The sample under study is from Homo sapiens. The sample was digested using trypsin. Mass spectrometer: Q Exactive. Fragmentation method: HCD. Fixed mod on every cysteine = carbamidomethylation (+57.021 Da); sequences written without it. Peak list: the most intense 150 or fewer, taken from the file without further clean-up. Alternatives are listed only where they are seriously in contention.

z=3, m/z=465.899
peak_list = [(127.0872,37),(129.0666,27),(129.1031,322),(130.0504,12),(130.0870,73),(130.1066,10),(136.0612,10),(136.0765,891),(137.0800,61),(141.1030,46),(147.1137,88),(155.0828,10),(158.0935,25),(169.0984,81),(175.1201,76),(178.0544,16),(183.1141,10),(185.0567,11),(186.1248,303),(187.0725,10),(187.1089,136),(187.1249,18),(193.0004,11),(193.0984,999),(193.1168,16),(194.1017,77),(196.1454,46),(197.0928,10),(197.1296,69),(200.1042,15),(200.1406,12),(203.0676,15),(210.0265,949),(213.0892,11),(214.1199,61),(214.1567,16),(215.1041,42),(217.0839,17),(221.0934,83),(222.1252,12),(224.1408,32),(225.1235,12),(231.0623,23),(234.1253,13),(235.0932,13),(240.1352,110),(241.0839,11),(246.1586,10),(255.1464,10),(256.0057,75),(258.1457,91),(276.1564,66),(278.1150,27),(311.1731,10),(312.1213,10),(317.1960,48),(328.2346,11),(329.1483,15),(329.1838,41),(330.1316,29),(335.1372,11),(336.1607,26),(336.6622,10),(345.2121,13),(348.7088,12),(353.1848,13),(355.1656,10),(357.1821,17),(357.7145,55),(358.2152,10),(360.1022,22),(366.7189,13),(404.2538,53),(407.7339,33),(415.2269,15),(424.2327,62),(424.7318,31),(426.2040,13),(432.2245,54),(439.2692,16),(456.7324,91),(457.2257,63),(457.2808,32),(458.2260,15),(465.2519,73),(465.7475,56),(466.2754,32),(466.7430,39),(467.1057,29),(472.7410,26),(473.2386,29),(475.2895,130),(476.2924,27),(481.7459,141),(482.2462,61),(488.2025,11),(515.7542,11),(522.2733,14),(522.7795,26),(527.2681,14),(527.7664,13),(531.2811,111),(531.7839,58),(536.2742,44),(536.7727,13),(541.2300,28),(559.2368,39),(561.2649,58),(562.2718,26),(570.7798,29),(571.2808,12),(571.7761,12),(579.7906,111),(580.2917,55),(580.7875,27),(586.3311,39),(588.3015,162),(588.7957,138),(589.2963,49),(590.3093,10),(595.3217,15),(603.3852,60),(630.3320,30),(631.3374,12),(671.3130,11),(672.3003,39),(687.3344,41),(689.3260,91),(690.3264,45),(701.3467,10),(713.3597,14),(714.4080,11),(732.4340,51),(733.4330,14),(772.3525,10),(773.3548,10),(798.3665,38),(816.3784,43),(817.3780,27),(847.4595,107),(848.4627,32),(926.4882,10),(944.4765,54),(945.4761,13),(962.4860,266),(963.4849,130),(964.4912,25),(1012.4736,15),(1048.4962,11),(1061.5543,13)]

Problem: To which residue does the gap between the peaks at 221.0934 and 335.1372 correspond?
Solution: Between the peaks lies a gap of 114.0438, matching asparagine (N), for which the residue mass is 114.0429.

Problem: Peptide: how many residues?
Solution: 12 residues in total.

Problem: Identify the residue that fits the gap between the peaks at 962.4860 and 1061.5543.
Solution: The gap is 99.0683, which matches valine (V), residue mass 99.0684.

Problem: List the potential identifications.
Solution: GYNVN[+0.9840]DEKAKEK (prob. 0.99)

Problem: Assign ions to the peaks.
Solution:
193.0984 → a2
136.0765 → imm. Y
129.1031 → y1-H2O
186.1248 → internal NV-CO
962.4860 → y8
588.3015 → y10 2+
481.7459 → y8 2+
187.1089 → internal VN[+0.9840]-CO
963.4849 → y8 isotope
475.2895 → y4
579.7906 → y10-NH3 2+
531.2811 → y9 2+
847.4595 → y7
258.1457 → y2-H2O
147.1137 → y1
221.0934 → b2
194.1017 → a2 isotope
130.0870 → y1-NH3
276.1564 → y2
424.2327 → y7 2+
214.1199 → internal NV
137.0800 → imm. Y isotope
482.2462 → y8 2+ isotope
603.3852 → y5
531.7839 → y9 2+ isotope
580.2917 → y10-NH3 2+ isotope
357.7145 → y6-H2O 2+
944.4765 → y8-H2O
404.2538 → y3
732.4340 → y6
215.1041 → internal VN[+0.9840]
329.1838 → internal EKA
457.2808 → y4-H2O
848.4627 → y7 isotope
424.7318 → y7 2+ isotope
473.2386 → y8-H2O 2+ isotope
330.1316 → internal VN[+0.9840]D
476.2924 → y4 isotope
278.1150 → internal YN
472.7410 → y8-H2O 2+
964.4912 → y8 2nd isotope
231.0623 → internal N[+0.9840]D
415.2269 → y7-H2O 2+
203.0676 → internal N[+0.9840]D-CO
329.1483 → internal NVN[+0.9840]
522.2733 → y9-H2O 2+
733.4330 → y6 isotope
1061.5543 → y9
366.7189 → y6 2+
945.4761 → y8-H2O isotope
200.1406 → internal KA
328.2346 → internal KAK
488.2025 → internal N[+0.9840]DEK
335.1372 → b3
358.2152 → y6-H2O 2+ isotope
311.1731 → internal EKA-H2O
130.1066 → y1-H2O isotope

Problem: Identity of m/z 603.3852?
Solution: The signal at m/z 603.3852 is annotated y5: the last 5 residues (KAKEK), charge 1+.